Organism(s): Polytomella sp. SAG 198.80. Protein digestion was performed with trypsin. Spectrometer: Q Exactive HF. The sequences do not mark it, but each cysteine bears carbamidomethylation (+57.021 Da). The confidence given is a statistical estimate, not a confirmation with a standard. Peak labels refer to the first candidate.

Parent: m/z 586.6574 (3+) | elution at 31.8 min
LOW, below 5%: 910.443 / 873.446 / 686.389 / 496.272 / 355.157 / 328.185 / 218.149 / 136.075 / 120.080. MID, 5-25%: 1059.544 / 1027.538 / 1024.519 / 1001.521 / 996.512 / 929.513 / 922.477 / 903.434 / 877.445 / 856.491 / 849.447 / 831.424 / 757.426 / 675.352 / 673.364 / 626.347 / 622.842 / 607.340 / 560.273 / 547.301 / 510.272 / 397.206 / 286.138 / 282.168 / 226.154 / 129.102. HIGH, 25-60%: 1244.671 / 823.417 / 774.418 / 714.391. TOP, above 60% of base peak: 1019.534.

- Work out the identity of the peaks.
  218.15 → y(2)
607.34 → y(5)
823.42 → y(7)
922.48 → y(8)
1019.53 → y(9)
510.27 → y(9)^2
1244.67 → y(11)
622.84 → y(11)^2
673.36 → y(12)^2
774.42 → y(14)^2
129.10 → y(1)-H2O
1001.52 → y(9)-H2O
496.27 → b(5)-H2O
226.15 → int. PK
626.35 → int. PTTTPK
120.08 → imm. F

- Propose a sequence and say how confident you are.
  LPTTTPKPVSEFLEAK
Posterior probability: 0.99